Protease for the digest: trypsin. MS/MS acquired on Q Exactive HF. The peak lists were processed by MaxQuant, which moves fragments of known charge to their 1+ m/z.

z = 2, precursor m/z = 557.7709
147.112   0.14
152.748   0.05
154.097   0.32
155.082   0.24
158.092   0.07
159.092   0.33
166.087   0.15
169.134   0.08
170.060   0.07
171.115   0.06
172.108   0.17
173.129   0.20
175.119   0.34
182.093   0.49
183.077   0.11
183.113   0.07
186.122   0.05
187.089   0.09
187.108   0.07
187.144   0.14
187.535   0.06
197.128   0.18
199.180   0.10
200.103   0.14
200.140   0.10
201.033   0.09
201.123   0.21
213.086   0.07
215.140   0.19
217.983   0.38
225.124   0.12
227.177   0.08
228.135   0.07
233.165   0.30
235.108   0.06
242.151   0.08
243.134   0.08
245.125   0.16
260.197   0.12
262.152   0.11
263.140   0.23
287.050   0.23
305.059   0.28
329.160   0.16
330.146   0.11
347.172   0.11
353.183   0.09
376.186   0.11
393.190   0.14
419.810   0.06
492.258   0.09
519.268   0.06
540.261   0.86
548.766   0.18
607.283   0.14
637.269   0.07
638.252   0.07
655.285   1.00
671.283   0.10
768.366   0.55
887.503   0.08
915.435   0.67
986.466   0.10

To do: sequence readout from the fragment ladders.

The precursor's neutral mass is 1113.527 Da, given m/z 557.7709 and charge 2+.

y series, C-terminal end first, starting from the mass of water plus a proton (19.018):
y1 175.119: +156.101 = R
y2 262.152: +87.033 = S
y3 393.190: +131.038 = M
y4 540.261: +147.071 = F
y5 655.285: +115.024 = D
y6 768.366: +113.081 = L/I
y7 915.435: +147.069 = F
y8 986.466: +71.031 = A
Step from the last y ion to MH+: 128.07 = Q

From the N-terminus, the b series, with one proton (1.007) as its origin:
b2 200.103: +199.096 = possibly A + Q
b3 347.172: +147.069 = F

QAFIDFMSR matches; calculated mass 1113.528 Da. Telling L from I takes more than these masses.

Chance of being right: 99%
Fragment assignments:
- y1, 175.119
- y2, 262.152
- y3, 393.190
- y4, 540.261
- y5, 655.285
- y6, 768.366
- y7, 915.435
- y8, 986.466
- b2, 200.103
- b3, 347.172
- y1-NH3, 158.092
- y2-NH3, 245.125
- y5-H2O, 637.269
- y5-NH3, 638.252
- b2-H2O, 182.093
- b2-NH3, 183.077
- b3-H2O, 329.160
- b3-NH3, 330.146
- a2, 172.108
- parent-H2O²⁺, 548.766
- int FID, 376.186